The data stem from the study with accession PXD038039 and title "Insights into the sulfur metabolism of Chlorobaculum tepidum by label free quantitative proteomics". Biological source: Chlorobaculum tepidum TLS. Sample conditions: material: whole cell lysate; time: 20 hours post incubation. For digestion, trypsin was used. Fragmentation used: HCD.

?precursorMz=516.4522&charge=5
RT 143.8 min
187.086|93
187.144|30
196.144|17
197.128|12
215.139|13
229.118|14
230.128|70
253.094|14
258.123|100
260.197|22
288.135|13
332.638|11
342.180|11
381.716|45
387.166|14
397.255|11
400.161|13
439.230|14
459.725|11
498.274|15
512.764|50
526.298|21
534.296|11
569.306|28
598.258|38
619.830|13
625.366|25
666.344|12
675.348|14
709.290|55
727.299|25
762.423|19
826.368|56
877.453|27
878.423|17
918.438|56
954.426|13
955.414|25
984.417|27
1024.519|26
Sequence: AWEPDRDNLDQTLFDHVEHLK
Confidence: secure, 99%
Mods: none
Chemical formula: C114H168N32O37
Calculated monoisotopic mass: 2577.2248 Da
Matched intensity: 61%
Backbone bonds with an ion: 12 of 20
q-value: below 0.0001
Protein: site-specific DNA-methyltransferase (adenine-specific) (mod, Q8KDY6)
Residues: 541-561
Observed mass: 2577.225 Da
Ion assignments: 187.144 int(TL-28); 197.128 int(TL-18); 215.139 int(TL); 229.118 int(LD); 230.128 a2; 253.094 int(DH); 258.123 b2; 260.197 y2; 342.180 y8(3+); 381.716 y6(2+); 387.166 b3; 397.255 y3; 400.161 int(FDH); 439.230 y7(2+); 512.764 y8(2+); 526.298 y4; 569.306 y9(2+); 598.258 b10-17(2+); 619.830 y10(2+); 625.366 y5; 675.348 y11-17(2+); 762.423 y6; 877.453 y7; 984.417 b8; 1024.519 y8